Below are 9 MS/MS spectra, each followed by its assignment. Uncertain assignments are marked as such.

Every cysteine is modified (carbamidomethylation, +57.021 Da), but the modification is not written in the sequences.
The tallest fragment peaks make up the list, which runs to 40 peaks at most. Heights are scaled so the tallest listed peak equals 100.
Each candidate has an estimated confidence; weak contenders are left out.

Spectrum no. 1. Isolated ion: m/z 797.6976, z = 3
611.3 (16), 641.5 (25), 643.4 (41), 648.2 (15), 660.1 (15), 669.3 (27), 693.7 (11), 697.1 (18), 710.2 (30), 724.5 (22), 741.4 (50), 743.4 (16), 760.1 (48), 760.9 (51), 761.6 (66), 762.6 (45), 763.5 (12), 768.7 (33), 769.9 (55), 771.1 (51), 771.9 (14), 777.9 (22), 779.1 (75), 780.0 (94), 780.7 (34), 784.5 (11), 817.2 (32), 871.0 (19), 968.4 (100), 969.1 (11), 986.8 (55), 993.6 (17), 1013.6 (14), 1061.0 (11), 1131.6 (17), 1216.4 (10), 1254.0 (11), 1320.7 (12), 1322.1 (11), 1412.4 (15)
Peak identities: none made
Peptide call: no reliable match

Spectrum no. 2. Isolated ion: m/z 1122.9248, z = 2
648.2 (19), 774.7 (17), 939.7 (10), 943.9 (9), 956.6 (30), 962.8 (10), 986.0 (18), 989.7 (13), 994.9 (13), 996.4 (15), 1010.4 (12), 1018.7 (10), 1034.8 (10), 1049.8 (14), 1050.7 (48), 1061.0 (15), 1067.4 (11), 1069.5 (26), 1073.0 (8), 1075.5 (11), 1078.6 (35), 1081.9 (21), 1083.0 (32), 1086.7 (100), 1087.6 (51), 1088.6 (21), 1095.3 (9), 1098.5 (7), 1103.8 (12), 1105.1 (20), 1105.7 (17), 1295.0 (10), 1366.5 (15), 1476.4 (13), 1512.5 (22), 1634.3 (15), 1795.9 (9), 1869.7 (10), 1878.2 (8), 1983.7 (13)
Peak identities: none made
Peptide call: none found

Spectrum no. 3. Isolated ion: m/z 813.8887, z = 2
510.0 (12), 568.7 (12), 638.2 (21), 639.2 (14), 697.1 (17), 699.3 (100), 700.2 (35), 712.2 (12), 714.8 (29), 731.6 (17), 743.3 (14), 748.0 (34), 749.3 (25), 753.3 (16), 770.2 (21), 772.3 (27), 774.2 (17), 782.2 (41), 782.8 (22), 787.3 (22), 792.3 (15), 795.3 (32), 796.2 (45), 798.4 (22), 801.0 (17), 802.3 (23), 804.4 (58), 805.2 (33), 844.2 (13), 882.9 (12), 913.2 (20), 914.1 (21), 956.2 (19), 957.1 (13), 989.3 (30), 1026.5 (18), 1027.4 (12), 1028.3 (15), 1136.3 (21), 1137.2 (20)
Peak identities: none made
Peptide call: not identified

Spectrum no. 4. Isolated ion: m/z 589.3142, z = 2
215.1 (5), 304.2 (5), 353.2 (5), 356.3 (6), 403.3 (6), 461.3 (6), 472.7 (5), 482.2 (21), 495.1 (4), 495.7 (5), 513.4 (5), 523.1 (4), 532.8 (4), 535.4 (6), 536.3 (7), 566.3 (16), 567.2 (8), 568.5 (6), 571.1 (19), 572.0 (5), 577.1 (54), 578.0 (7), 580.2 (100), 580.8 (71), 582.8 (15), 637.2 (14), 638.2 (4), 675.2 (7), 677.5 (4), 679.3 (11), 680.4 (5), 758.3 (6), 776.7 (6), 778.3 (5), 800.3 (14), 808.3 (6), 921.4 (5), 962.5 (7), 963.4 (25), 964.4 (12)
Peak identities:
304.2: y2
353.2: b3-17
403.3: y3
461.3: y7^2+
482.2: b4-17
566.3: y4
580.2: precursor-18^2+
679.3: y5
680.4: y5 13C
758.3: b6-17
808.3: y6
921.4: y7
Peptide call: QQLELYVER, 0.95
Mods: none

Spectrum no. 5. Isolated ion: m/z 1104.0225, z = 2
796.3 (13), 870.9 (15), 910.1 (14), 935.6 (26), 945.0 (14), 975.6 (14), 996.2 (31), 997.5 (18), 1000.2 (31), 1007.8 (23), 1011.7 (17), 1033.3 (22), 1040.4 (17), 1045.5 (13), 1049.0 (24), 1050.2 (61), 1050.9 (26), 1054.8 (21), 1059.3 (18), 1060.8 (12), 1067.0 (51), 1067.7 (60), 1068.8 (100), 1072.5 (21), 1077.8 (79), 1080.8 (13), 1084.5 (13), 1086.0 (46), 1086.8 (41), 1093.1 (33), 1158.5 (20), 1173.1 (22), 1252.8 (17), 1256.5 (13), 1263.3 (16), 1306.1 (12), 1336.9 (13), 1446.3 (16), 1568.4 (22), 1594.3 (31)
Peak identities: none made
Peptide call: unknown

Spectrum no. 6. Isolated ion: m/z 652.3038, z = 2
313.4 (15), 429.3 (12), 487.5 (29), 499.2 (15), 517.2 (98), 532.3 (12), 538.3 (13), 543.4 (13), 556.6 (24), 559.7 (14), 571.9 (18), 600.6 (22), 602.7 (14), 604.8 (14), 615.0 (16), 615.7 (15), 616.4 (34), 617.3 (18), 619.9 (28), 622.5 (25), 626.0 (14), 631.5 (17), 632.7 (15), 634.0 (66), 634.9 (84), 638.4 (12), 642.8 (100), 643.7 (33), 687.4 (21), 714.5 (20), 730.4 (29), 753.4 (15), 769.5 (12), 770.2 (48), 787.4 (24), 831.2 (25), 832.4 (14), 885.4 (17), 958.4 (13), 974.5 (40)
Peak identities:
499.2: y5-18
517.2: y5
616.4: y6
617.3: y6 13C
642.8: precursor-18^2+
730.4: y7
769.5: b7-18
787.4: b7
831.2: y8
832.4: y8 13C
Peptide call: EDDLTNVPSGEK, 0.90
Mods: none

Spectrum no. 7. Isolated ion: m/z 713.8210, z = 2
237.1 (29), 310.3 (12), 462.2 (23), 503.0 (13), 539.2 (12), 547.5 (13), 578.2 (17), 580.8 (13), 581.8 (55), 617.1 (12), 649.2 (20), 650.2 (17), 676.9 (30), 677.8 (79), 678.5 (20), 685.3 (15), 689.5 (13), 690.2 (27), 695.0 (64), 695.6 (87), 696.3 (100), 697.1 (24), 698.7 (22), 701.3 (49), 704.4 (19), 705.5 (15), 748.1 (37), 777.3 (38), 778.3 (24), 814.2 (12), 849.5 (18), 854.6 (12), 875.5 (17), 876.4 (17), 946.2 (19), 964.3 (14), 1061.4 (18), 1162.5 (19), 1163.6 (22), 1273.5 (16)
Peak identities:
237.1: a2
581.8: y11^2+
690.2: y6
777.3: b8-17
778.3: b8-17 13C
875.5: y8
946.2: y9
1061.4: y10
1162.5: y11
Peptide call: YTTDAQGGDEIEK, 0.85
Mods: none

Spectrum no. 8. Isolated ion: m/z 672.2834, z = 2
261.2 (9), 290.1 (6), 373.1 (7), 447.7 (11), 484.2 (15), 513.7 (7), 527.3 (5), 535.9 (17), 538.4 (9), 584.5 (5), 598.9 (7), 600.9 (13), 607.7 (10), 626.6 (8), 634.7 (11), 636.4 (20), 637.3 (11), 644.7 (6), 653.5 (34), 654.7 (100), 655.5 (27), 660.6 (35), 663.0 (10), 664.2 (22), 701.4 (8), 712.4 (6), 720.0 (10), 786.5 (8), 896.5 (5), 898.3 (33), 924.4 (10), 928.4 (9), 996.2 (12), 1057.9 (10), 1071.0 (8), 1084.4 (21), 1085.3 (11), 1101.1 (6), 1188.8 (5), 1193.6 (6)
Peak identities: none made
Peptide call: not identified

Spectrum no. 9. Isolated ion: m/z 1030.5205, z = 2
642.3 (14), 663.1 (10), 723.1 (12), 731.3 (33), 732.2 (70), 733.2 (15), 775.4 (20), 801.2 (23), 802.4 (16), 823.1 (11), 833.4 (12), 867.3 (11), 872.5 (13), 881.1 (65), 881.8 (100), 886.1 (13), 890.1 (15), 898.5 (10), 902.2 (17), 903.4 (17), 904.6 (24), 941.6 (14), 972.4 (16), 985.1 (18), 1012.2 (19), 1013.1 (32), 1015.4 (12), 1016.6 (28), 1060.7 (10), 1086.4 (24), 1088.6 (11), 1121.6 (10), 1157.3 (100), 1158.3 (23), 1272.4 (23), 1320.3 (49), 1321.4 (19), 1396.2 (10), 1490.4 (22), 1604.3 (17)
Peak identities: none made
Peptide call: unknown

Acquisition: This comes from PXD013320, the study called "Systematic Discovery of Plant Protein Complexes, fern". Sample source (organism): Ceratopteris richardii. enzyme=trypsin. The instrument was Orbitrap Fusion. Fragment tolerance: 0.5 m/z.